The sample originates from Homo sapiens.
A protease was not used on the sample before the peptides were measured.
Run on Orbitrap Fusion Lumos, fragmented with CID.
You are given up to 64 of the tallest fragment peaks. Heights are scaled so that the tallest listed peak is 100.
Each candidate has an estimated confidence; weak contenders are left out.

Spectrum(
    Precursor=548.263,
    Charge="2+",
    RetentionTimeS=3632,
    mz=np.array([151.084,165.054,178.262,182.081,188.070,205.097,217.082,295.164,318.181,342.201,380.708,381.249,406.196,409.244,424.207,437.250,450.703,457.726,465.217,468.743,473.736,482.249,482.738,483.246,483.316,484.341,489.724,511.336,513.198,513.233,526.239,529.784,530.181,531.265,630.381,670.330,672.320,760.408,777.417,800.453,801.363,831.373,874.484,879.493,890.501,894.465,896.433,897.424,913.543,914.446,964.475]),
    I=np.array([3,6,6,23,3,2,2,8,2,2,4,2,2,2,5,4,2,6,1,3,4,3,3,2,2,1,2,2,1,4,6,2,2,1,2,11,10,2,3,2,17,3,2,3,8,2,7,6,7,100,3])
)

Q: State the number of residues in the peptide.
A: 9 residues long.

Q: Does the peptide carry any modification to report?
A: No reportable modification.

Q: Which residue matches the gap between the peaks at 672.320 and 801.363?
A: They sit 129.043 apart, and that matches glutamate (E) (residue mass 129.043).

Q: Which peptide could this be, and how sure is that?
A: LLDSDQELY - firm

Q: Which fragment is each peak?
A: 182.081 y1, 295.164 y2, 424.207 y3, 342.201 b3, 672.320 b6, 801.363 b7, 914.446 b8, 406.196 y3-H2O, 896.433 b8-H2O, 897.424 b8-NH3

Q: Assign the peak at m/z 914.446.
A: The identity of the m/z 914.446 peak is b8: the first 8 residues (LLDSDQEL), charge 1+.

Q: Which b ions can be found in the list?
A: b3, b6, b7 and b8.

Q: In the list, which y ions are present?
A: y1, y2 and y3.